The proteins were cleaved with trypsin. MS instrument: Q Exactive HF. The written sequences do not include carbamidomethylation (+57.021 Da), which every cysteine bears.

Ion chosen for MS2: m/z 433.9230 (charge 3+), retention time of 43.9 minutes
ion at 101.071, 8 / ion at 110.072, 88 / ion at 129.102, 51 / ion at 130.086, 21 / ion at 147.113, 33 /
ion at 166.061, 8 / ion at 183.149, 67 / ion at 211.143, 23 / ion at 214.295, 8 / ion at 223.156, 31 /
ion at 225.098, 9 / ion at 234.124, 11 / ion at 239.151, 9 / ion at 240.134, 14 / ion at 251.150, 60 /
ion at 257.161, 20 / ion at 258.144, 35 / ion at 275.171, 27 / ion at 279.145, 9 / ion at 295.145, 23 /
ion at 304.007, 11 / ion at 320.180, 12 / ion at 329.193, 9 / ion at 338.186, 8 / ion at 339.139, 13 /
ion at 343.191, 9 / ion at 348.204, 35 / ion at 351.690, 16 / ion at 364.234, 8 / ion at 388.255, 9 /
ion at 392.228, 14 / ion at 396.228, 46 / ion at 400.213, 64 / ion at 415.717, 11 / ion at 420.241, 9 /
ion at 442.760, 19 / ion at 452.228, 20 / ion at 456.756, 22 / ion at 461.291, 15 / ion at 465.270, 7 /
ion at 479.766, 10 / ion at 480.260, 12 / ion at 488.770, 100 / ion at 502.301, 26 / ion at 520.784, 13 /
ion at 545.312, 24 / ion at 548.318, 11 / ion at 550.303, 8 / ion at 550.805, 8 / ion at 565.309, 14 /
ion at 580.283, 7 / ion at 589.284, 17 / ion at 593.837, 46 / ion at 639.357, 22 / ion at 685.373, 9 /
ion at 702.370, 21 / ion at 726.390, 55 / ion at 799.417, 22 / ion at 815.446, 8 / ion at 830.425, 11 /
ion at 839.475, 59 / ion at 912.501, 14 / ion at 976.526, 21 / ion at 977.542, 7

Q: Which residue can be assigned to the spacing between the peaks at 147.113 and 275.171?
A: The gap comes to 128.058. The residue that fits is glutamine (Q), residue mass 128.059.

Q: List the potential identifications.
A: IPLHLSHNIQK
Conf.: very strong, 99%

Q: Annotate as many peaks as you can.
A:
ion	m/z
imm. Q	101.071
imm. H	110.072
y1-H2O	129.102
y1-NH3	130.086
y1	147.113
a2	183.149
b2	211.143
LH-CO internal	223.156
SH internal	225.098
LH internal	251.150
y2-H2O	257.161
y2-NH3	258.144
y2	275.171
y5^2	320.180
SHN internal	339.139
PLH internal	348.204
LHL internal	364.234
y3	388.255
y10^3	396.228
y7^2	420.241
LSHN internal	452.228
b8^2	456.756
b4	461.291
y8-H2O^2	479.766
y8-NH3^2	480.260
y8^2	488.770
y4	502.301
y9^2	545.312
PLHLS internal	548.318
y10^2	593.837
y5	639.357
PLHLSH internal	685.373
y6	726.390
y7	839.475
b8	912.501
y8	976.526